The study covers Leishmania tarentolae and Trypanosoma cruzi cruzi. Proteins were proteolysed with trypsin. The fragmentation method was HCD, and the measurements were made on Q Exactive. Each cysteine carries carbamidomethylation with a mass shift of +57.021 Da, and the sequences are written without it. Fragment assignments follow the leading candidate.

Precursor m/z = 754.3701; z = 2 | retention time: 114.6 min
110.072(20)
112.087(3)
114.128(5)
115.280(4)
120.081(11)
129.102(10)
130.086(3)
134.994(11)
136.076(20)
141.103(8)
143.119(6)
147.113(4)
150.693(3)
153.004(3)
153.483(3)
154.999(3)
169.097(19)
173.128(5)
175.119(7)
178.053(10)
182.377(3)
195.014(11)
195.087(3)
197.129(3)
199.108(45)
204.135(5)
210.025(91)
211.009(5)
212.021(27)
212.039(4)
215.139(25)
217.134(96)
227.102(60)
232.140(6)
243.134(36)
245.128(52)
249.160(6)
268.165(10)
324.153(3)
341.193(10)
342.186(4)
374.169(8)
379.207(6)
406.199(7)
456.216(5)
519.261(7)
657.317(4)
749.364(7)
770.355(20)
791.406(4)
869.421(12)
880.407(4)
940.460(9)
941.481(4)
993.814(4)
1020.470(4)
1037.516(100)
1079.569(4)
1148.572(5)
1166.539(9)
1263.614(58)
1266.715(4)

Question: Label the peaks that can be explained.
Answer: {"175.119": "y(1)", "232.140": "y(2)", "379.207": "y(3)", "770.355": "y(6)", "869.421": "y(7)", "940.460": "y(8)", "1037.516": "y(9)", "519.261": "y(9)++", "1166.539": "y(10)", "1263.614": "y(11)", "245.128": "b(2)", "342.186": "b(3)", "217.134": "a(2)", "141.103": "int PA-CO", "169.097": "int PA", "199.108": "int PE-CO", "227.102": "int PE", "268.165": "int PAV", "324.153": "int PEP", "374.169": "int FPE", "112.087": "immonium R-NH3", "120.081": "immonium F", "136.076": "immonium Y"}

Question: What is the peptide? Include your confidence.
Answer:
* PFPEPAVNNYFGR - firm

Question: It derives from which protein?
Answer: Large ribosomal subunit protein uL23m (LtaPh_2509400, A0A640KI00, Leishmania tarentolae), residues 90 to 102.

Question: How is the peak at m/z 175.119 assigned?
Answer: The peak at m/z 175.119 comes from y(1), that is, the last residue (R), charge 1+.

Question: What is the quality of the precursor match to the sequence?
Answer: Calculated m/z: 754.3701; error: +0.1 ppm.

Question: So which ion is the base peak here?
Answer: That's y(9) at m/z 1037.516, in other words the last 9 residues (PAVNNYFGR), charge 1+.